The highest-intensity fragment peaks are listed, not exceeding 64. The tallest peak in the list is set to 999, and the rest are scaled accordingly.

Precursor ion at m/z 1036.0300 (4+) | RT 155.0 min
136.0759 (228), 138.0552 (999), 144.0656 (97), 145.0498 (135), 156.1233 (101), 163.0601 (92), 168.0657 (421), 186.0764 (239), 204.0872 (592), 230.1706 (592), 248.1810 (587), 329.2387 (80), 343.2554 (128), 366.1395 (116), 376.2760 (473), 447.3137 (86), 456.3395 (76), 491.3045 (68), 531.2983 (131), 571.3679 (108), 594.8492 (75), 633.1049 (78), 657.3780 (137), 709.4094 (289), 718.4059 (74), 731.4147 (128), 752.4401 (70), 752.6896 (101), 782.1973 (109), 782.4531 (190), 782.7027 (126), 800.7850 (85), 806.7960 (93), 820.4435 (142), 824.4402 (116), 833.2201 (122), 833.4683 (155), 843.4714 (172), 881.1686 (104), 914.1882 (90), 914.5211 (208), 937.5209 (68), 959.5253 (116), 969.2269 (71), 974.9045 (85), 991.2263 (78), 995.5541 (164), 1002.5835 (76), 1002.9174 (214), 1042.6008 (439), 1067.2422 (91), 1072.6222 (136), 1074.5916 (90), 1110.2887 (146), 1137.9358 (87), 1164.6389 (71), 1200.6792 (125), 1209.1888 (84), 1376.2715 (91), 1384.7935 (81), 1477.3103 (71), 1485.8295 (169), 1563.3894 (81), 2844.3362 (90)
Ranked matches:
1) (tmt)-LIDNN(HexNAc2Hex5)K(tmt)TEK(tmt)EILDAFDK(tmt) with an M+2 precursor | 0.90
PTMs: a TMT 6/10/11-plex tag on the N-terminus, an N-glycan of composition HexNAc2Hex5 on N5, a TMT 6/10/11-plex tag on K6, a TMT 6/10/11-plex tag on K9 and a TMT 6/10/11-plex tag on K17; Elemental formula: C166[13C]16H300N28[15N]4O74; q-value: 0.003; From protein: Prosaposin (PSAP, P07602); Taxon: Homo sapiens; Order not fixed by the main ion series: N4-I11, A14-F15
Fragment matches:
  138.0552 HexNAc fragment
  144.0656 HexNAc fragment
  168.0657 HexNAc-2H2O
  186.0764 HexNAc-H2O
  204.0872 HexNAc
  230.1706 cleaved tag
  343.2554 b1+
  366.1395 HexHexNAc
  376.2760 y1+
  456.3395 b2+
  491.3045 y2+
  571.3679 b3+
  709.4094 y4+
  782.1973 Y1++++
  782.4531 Y1++++ isotope
  782.7027 Y1++++ 2nd isotope
  824.4402 y5+
  937.5209 y6+
  974.9045 Y0+++
  1042.6008 Y1+++
  1110.2887 Y2+++
  1563.3894 Y1++

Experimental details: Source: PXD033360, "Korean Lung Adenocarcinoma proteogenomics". Sample source (organism): Homo sapiens. Digest: trypsin. The fragmentation method was HCD, and the measurements were made on Q Exactive.